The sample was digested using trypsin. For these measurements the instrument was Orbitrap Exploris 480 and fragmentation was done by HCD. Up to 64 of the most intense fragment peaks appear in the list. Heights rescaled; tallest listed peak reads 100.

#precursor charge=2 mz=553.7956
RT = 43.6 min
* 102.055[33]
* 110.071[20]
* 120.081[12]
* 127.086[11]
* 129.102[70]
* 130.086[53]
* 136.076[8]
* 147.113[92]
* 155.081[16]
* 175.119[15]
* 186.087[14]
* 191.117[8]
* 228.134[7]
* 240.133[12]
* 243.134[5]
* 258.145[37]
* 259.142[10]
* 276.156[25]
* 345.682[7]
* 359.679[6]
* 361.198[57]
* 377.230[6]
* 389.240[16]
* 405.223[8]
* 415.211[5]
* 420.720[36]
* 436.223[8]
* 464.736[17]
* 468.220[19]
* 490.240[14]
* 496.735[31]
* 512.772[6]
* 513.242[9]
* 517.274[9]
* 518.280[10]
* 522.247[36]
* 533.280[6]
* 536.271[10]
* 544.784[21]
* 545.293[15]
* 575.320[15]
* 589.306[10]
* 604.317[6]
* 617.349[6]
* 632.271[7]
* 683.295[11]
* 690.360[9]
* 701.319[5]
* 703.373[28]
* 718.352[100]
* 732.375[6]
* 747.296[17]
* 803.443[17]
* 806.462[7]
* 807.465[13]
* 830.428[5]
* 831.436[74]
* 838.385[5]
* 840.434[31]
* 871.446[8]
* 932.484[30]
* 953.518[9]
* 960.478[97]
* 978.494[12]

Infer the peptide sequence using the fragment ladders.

The uncharged mass of the precursor at m/z 553.7956 (2+) is 1105.577 Da.

Reading the y ions from the C-terminus, with water plus a proton (19.018) as the start:
y1 147.113: +128.095 = K
y2 276.156: +129.043 = E
y3 389.240: +113.084 = L/I
y4 518.280: +129.040 = E
y5 617.349: +99.069 = V
y6 732.375: +115.026 = D
The whole peptide (MH+) lies 374.21 above the last y ion, matching a gap, left open

Reading the b ions from the N-terminus, with a proton (1.007) as the start:
b ion 490.240: +489.233 = a gap, left open
b ion 589.306: +99.066 = V
b ion 718.352: +129.046 = E
b ion 831.436: +113.084 = L/I
b ion 960.478: +129.042 = E
Gap between the last b ion and the whole peptide (MH+, less water): 128.10 = K

These singly charged ions give only part of the sequence: [374.21]DVELEK. Mass does not tell L from I, so L stands for either.

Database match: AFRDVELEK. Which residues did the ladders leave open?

- AFR: calculated 374.207, observed 374.21
Total: 1105.577 Da calculated, 1105.577 Da from the precursor.

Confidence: 99%
Matched peaks:
ion	m/z
Imm-E	102.055
Imm-F	120.081
y1-H2O	129.102
y1-NH3	130.086
y1	147.113
a2	191.117
internal-EL	243.134
y2-H2O	258.145
y2	276.156
b6++	359.679
y3	389.240
b4	490.240
y4	518.280
p-H2O++	544.784
b5	589.306
y5	617.349
a6	690.360
b6-NH3	701.319
b6	718.352
y6	732.375
a7	803.443
b7	831.436
y7-NH3	871.446
a8	932.484
b8	960.478